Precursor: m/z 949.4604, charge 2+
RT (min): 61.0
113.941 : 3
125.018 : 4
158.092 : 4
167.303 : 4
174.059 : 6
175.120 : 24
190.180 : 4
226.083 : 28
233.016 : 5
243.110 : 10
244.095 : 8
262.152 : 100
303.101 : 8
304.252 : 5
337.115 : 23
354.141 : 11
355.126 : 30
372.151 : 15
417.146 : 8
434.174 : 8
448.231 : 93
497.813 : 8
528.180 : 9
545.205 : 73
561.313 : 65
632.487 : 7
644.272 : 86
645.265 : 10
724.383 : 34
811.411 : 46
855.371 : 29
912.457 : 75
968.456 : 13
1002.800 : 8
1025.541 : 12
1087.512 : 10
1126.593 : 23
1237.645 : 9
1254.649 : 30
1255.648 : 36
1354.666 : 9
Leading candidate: (ac)-MENQVQTLTSYLWSR 0.99
Monoisotopic mass: 1896.9040 Da | Cleavages seen: 14 of 14 | Taxon: Homo sapiens | Residues whose order the peaks leave open: none
Peak assignments: 175.120 (y1); 262.152 (y2); 448.231 (y3); 561.313 (y4); 724.383 (y5); 811.411 (y6); 912.457 (y7); 1025.541 (y8); 1126.593 (y9); 1254.649 (y10); 174.059 (b1); 303.101 (b2); 417.146 (b3); 545.205 (b4); 644.272 (b5); 1087.512 (b9); 158.092 (y1-NH3); 528.180 (b4-NH3); 855.371 (b7-H2O); 968.456 (b8-H2O); 226.083 (int. EN-H2O); 243.110 (int. NQ); 244.095 (int. EN); 354.141 (int. ENQ-H2O); 372.151 (int. ENQ); 1255.648 (y10 13C)

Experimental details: The sample comes from Homo sapiens. Fragmented by HCD.